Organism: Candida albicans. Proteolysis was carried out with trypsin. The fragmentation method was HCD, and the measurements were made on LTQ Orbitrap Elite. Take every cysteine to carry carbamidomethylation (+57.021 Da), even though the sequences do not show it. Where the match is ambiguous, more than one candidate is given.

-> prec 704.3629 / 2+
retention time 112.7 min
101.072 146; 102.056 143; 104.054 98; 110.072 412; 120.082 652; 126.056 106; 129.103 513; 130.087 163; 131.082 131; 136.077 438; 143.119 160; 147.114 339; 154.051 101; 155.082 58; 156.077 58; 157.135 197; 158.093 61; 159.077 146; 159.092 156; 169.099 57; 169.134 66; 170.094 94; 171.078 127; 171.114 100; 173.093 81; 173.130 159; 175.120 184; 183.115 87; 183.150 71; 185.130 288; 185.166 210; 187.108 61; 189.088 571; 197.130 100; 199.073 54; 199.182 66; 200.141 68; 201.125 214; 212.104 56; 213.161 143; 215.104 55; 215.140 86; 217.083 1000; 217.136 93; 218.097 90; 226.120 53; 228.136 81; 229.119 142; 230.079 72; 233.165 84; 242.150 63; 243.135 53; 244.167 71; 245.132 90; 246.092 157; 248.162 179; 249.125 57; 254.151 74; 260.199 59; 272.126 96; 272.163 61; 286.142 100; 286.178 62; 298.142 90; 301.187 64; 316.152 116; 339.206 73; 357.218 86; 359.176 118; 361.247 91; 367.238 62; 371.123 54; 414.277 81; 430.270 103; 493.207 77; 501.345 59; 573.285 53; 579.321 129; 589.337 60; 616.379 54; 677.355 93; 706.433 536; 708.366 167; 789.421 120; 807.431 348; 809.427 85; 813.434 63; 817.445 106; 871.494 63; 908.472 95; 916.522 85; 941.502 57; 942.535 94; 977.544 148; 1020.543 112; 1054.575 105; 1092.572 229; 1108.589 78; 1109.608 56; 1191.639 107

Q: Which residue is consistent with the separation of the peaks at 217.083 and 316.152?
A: With a residue mass of 99.068, valine (V) matches the gap of 99.069.

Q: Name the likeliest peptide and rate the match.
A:
1) SEVDGIVESMITK (0.90)

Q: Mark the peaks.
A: 102.056 (imm. E), 104.054 (imm. M), 129.103 (y1-H2O), 130.087 (y1-NH3), 147.114 (y1), 189.088 (a2), 199.073 (b2-H2O), 217.083 (b2), 248.162 (y2), 272.126 (VDG internal), 286.142 (DGI internal), 298.142 (b3-H2O), 316.152 (b3), 361.247 (y3), 579.321 (y5), 708.366 (y6), 789.421 (y7-H2O), 807.431 (y7), 977.544 (y9), 1092.572 (y10), 1191.639 (y11)

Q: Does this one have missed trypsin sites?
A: There are none.

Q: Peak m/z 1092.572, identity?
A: Peak m/z 1092.572 -> y10: the last 10 residues (DGIVESMITK), charge 1+.

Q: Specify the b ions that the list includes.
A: b2 and b3.